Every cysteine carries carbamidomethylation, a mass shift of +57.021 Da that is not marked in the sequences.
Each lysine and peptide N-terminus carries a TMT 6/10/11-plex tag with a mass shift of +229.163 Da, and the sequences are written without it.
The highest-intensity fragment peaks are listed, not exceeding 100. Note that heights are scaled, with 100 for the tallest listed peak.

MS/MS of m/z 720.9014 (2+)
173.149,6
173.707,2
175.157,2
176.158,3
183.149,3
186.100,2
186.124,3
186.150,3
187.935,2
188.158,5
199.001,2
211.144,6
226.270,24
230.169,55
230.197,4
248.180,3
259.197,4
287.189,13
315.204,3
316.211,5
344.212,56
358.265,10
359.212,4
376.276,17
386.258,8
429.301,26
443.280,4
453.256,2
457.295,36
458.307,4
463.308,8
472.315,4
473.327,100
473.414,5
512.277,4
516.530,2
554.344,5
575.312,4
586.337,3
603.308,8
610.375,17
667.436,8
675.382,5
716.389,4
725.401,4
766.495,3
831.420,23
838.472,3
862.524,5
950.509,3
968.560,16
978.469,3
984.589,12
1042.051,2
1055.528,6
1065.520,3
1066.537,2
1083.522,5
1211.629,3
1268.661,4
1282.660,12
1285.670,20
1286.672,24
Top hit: GVGCLDFSK
How sure: 99%
PTMs: only the fixed ones; Calculated monoisotopic mass: 1439.7848 Da; Cleavages seen: 8 of 8; Source protein: Echinoderm microtubule-associated protein-like 4 (EML4, Q9HC35); Observed mass: 1439.788 Da
Fragment ions:
- 230.169: cleaved tag
- 259.197: a1
- 287.189: b1
- 358.265: a2
- 376.276: y1
- 386.258: b2
- 443.280: b3
- 463.308: y2
- 575.312: a4
- 603.308: b4
- 610.375: y3
- 716.389: b5
- 725.401: y4
- 831.420: b6
- 838.472: y5
- 1055.528: y7
- 1065.520: b8

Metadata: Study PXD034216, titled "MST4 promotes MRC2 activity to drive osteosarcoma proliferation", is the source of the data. Organism of origin: Homo sapiens. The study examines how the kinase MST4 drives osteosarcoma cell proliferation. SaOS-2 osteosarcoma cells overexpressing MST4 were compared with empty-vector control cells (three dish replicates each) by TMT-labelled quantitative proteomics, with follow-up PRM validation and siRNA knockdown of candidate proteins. Experimental condition: strain: SaOS-2; material: osteosarcoma cells; tmt mix: MST4 overexpression and empty vector control, three replicates each. Peptides were generated by digestion with trypsin. Fragmentation: HCD; instrument: Orbitrap Fusion.